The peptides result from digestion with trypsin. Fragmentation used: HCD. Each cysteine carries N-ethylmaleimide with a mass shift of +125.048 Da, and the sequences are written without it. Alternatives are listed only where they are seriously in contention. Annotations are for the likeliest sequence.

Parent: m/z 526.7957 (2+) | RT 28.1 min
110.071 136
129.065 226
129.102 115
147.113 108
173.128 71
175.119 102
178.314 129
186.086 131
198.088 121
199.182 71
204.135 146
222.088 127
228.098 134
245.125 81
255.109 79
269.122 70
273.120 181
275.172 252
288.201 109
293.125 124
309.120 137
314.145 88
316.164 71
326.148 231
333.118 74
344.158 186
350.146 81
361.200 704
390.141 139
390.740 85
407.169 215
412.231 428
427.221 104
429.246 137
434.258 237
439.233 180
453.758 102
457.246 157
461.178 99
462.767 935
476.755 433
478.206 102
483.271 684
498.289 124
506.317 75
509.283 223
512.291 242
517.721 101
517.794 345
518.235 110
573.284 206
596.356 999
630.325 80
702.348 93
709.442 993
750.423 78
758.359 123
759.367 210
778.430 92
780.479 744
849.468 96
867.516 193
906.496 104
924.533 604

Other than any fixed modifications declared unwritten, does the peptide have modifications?
None.

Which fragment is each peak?
147.11 is y1, 204.14 is y2, 275.17 is y3, 412.23 is y4, 483.27 is y5, 596.36 is y6, 709.44 is y7, 780.48 is y8, 390.74 is y8++, 867.52 is y9, 434.26 is y9++, 924.53 is y10, 462.77 is y10++, 498.29 is y11++, 129.07 is b2, 186.09 is b3, 273.12 is b4, 344.16 is b5, 457.25 is b6, 778.43 is b9, 849.47 is b10, 906.50 is b11, 129.10 is y1-H2O, 453.76 is y10-H2O++, 255.11 is b4-H2O, 326.15 is b5-H2O, 439.23 is b6-H2O, 245.13 is a4, 316.16 is a5, 429.25 is a6, 517.79 is precursor-H2O++, 110.07 is immonium H

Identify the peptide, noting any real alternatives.
GAGSALLAHAGK (confident, 99%)

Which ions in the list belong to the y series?
y1, y2, y3, y4, y5, y6, y7, y8, y9, y10 and y11.

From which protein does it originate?
tRNA-dihydrouridine(47) synthase [NAD(P)(+)] (Rt10032_c14g5331, A0A511KP72, Rhodotorula toruloides), residues 557 to 568; number of other genes with the same peptide: 2.

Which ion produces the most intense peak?
m/z: 596.356 | Ion: y6 | Description: the last 6 residues (LAHAGK), charge 1+

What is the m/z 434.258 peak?
Ion: y9++. m/z: 434.258. Corresponds to the last 9 residues (SALLAHAGK), charge 2+.